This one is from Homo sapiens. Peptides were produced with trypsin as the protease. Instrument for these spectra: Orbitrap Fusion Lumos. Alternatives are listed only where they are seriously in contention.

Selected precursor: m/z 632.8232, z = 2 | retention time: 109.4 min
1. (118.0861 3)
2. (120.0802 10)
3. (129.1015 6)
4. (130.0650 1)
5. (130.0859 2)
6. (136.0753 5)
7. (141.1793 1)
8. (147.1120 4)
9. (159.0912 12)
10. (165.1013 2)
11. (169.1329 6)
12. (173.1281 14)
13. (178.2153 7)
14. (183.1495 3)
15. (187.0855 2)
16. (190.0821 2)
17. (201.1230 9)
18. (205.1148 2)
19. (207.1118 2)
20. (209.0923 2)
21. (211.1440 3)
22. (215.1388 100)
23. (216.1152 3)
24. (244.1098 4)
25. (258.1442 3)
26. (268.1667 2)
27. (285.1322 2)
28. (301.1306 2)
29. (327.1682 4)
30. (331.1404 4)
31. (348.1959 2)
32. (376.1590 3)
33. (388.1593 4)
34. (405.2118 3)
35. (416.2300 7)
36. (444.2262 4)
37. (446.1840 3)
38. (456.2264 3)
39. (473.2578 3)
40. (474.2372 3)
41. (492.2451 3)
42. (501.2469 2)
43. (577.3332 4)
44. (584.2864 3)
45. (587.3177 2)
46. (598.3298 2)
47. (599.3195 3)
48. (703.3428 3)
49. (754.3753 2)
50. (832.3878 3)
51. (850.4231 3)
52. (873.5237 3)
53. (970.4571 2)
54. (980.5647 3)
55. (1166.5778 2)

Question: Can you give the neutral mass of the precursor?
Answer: 1263.632 Da, calculated as (m/z − 1.00728) × 2.

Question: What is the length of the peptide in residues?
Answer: 13 amino acid residues.

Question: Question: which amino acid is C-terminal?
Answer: Valine, i.e. V.

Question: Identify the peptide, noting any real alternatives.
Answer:
1) SIFSGIGSTAEPV (confidence 0.98)

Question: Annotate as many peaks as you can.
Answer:
- y1+, 118.0861
- y2+, 215.1388
- b2+, 201.1230
- b5+, 492.2451
- b9+, 850.4231
- b5-H2O+, 474.2372
- b6-H2O+, 587.3177
- a2+, 173.1281
- int SGI, 258.1442
- int IFSG, 405.2118
- immonium F, 120.0802

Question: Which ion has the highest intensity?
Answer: Assignment for m/z 215.1388: y2+, i.e. the last 2 residues (PV), charge 1+.